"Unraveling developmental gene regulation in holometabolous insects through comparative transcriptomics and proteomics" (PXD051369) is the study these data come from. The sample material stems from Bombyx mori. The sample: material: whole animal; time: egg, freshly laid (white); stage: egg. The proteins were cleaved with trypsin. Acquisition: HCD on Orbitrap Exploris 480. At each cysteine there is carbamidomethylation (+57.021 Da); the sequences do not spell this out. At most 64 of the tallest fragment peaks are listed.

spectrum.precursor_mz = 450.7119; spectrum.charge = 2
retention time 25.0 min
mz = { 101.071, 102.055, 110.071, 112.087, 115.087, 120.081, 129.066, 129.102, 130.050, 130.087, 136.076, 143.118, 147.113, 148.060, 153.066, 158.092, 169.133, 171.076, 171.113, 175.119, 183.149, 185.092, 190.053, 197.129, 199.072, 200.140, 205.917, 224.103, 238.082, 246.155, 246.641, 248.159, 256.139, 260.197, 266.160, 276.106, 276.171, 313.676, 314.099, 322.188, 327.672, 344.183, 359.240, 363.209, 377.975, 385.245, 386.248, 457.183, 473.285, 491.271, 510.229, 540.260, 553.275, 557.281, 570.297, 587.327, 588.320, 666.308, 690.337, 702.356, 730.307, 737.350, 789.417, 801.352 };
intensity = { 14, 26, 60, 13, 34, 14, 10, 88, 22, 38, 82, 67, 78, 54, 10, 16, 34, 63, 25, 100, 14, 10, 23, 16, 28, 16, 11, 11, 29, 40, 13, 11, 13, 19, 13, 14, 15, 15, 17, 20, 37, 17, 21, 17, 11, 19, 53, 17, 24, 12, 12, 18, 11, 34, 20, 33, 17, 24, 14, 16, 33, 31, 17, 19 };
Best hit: VAGYDM(ox)TK (98%)
Elemental formula: C38H61N9O14S; Calculated mass: 899.4059 Da; Mass error: +3.7 ppm; Observed mass: 899.409 Da; Order not fixed by the main ion series: G3-Y4, D5-M6
Ions assigned:
129.102 → y1-H2O
130.087 → y1-NH3
136.076 → Y immonium
143.118 → a2
147.113 → y1
171.113 → b2
200.140 → a3
248.159 → y2
510.229 → y4
666.308 → y6-CH4SO
730.307 → y6
737.350 → y7-CH4SO
801.352 → y7